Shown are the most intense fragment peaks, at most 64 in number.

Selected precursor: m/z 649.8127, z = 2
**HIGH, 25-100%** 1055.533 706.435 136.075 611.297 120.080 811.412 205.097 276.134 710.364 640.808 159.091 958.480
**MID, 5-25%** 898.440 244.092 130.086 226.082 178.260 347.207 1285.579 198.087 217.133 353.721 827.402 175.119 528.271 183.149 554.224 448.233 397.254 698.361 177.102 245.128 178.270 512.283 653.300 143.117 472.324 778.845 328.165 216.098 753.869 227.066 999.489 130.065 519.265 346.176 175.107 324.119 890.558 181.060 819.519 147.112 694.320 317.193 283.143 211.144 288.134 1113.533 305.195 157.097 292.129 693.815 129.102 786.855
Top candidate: QDPFTVYMAAR
Chance of being right: 0.99
Modified residues: none
Error: -1.3 ppm
Intensity explained: 48%
Bond coverage: 8 of 10
Protein match: V-type proton ATPase subunit H (ATP6V1H, A0A096NBF5)
Protein positions: 133-143
Observed mass: 1297.611 Da
Order taken from the database: Q1-D2
Ions assigned:
120.08: imm F
136.08: imm Y
175.12: y1
216.10: a2
217.13: internal PF-CO
226.08: b2-H2O
227.07: b2-NH3
244.09: b2
245.13: internal PF
317.19: y3
324.12: b3-NH3
328.17: internal PFT-H2O
346.18: internal PFT
448.23: y4
519.27: y9-H2O++
528.27: y9++
611.30: y5
640.81: p-H2O++
710.36: y6
811.41: y7
958.48: y8
1055.53: y9
Probably co-isolated: FGAVWTGDNTAEWDHLK (3+, m/z 649.64): y1 147.11, b2 205.10, b3 276.13, y3 397.25, y4 512.28, y5 698.36, y6 827.40, y7 898.44, y8 999.49, y9 1113.53, y11 1285.58

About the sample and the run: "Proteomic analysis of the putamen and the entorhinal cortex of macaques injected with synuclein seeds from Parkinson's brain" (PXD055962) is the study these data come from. Recorded for this sample: organism: Papio (baboon). The proteins underwent trypsin digestion. Data were collected with HCD fragmentation on Orbitrap Fusion Lumos.